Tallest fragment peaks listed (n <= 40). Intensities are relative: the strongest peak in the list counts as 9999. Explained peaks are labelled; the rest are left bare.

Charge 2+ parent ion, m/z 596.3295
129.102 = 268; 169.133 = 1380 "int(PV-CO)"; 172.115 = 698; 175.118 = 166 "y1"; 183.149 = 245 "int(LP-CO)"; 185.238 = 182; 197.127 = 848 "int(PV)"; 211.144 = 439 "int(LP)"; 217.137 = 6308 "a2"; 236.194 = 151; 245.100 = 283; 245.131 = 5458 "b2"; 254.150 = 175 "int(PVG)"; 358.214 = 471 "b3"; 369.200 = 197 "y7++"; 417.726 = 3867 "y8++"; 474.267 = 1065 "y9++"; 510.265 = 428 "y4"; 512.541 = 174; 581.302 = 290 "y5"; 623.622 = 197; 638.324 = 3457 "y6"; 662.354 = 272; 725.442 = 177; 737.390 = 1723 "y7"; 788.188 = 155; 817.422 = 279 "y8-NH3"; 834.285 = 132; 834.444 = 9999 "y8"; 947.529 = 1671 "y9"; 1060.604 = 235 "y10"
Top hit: MILPVGASTFR
Probability: 0.99
Modifications: none
Theoretical neutral mass: 1190.6482 Da
Backbone bonds with an ion: 8 of 10
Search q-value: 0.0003
Residues the ladder does not order: S8-F10

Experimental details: Sample: Cricetulus griseus. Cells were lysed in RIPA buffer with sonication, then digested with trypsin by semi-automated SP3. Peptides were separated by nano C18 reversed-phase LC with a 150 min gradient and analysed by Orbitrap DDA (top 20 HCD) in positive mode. Sample details: strain: CHO-K1 (monoclonal antibody producing); material: cells; medium: SFM-II; treatment: temperature shift to 31 °C. The protease here was trypsin. Instrument and fragmentation method: Orbitrap Eclipse, HCD.